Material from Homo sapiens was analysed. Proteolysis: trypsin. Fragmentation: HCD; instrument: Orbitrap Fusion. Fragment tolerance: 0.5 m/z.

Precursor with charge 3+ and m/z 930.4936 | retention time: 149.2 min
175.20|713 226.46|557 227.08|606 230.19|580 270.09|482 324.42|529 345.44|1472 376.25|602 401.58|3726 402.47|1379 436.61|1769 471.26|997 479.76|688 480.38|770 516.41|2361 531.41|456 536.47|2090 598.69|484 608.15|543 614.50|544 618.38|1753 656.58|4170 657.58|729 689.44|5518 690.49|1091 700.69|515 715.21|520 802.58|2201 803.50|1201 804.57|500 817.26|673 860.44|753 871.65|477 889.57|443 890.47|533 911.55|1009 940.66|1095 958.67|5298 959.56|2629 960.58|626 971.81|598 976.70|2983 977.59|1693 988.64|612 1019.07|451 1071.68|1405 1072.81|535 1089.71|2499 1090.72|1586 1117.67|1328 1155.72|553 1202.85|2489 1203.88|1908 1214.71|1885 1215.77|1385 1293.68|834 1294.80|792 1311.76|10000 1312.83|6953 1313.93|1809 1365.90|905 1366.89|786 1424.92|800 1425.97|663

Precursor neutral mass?
2788.459 Da, from (m/z − 1.00728) × 3.

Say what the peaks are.
y1 at 175.20 | y3 at 401.58 | y4 at 516.41 | y7 at 860.44 | y8 at 988.64 | y9 at 1117.67 | y10 at 1214.71 | y10^2+ at 608.15 | y11 at 1311.76 | y11^2+ at 656.58 | y12 at 1424.92 | b3 at 618.38 | b4 at 689.44 | b4^2+ at 345.44 | b5 at 802.58 | b6 at 889.57 | b7 at 976.70 | b8 at 1089.71 | b9 at 1202.85 | b10 at 1365.90 | y5-17 at 614.50 | b6-18 at 871.65 | b7-18 at 958.67 | y3 13C at 402.47 | b4 13C at 690.49 | b5 13C at 803.50 | b7-18 13C at 959.56 | b7 13C at 977.59 | b8 13C at 1090.72 | b9 13C at 1203.88 | y10 13C at 1215.77 | y11 13C at 1312.83 | b10 13C at 1366.89 | y12 13C at 1425.97

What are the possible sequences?
* (+229.16)-C(+57.02)LDAISSLLYLPPEQQTDDLLR (very high)

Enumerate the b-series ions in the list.
b3, b4, b5, b6, b7, b8, b9 and b10.